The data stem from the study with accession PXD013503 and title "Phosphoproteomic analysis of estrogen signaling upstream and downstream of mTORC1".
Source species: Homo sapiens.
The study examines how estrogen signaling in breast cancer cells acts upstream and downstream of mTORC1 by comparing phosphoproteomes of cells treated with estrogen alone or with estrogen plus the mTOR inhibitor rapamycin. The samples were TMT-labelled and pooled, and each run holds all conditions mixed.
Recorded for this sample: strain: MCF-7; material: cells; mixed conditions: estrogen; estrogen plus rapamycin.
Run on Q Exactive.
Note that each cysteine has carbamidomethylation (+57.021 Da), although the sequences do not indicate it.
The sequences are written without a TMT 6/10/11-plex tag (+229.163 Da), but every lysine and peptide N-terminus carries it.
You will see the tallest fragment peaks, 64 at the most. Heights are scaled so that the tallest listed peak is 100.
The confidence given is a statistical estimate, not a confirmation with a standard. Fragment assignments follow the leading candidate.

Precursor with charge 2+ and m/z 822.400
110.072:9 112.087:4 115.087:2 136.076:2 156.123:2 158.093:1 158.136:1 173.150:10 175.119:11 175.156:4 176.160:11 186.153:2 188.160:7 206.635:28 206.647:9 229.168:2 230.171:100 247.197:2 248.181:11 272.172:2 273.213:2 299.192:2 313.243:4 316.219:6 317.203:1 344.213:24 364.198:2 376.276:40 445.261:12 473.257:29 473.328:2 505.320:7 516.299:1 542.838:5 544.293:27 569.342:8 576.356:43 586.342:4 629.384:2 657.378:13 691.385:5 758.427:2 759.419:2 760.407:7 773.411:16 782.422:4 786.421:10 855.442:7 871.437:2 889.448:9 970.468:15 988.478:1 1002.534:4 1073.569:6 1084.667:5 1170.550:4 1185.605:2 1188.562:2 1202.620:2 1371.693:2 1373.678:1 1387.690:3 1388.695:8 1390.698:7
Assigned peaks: 376.28 (y1 +K), 505.32 (y2 +E), 576.36 (y3 +A), 691.39 (y4 +D), 344.21 (b1 +N), 473.26 (b2 +E), 544.29 (b3 +A), 657.38 (b4 +L), 786.42 (b5 +E), 760.41 (y5-H3PO4), 889.45 (y6-H3PO4), 1002.53 (y7-H3PO4), 1073.57 (y8-H3PO4), 1202.62 (y9-H3PO4), 855.44 (b6-H3PO4), 970.47 (b7-H3PO4), 1170.55 (b9-H3PO4), 316.22 (a1), 445.26 (a2), 516.30 (a3), 629.38 (a4), 758.43 (a5), 773.41 (precursor-H3PO4 2+), 230.17 (tag ion)
Proposed sequence: NEALES(+79.97)DAEK
How sure: confident, 99%
Modified residues: phosphorylation on S6
Calculated monoisotopic mass: 1642.7857 Da
Matched intensity: 67%
Source protein: Protein GREB1 (GREB1, Q4ZG55)
Protein positions: 1084-1093
Taxon: Homo sapiens
Order taken from the database: none